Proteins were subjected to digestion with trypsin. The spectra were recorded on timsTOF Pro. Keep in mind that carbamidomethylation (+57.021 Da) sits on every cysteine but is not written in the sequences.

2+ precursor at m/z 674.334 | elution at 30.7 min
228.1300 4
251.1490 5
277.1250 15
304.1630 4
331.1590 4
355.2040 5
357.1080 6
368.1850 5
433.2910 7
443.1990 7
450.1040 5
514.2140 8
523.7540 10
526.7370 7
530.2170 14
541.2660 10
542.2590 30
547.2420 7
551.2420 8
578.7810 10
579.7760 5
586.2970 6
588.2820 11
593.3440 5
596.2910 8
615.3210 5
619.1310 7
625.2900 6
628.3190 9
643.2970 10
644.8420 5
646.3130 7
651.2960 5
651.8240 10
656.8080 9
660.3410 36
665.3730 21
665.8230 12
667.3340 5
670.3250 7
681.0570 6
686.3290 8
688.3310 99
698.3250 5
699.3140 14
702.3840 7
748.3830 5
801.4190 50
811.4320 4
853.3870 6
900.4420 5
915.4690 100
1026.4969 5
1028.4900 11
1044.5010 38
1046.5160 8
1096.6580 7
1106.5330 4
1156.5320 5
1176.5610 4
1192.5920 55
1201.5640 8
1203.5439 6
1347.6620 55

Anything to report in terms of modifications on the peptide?
No, there is none to report.

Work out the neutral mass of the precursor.
1346.653 Da, which is the difference m/z − 1.00728 multiplied by 2.

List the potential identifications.
GVFENIFADAHK
Conf.: very high, 99%
Could also be: none found

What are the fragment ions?
y3 355.2040
y5 541.2660
y6 688.3310
y7 801.4190
y8 915.4690
y9 1044.5010
y10++ 596.2910
b3 304.1630
b5 547.2420
b6 660.3410
b11 1201.5640
y6-H2O 670.3250
y9-H2O 1026.4969
b5-NH3 530.2170
b6-NH3 643.2970
parent-NH3++ 665.8230
parent 1347.6620
int. NI 228.1300

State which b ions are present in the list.
b3, b5, b6 and b11.

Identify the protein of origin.
Mitochondrial chaperone BCS1 (PDIGIT_LOCUS13510, A0A9W4URX3), residues 197 to 208.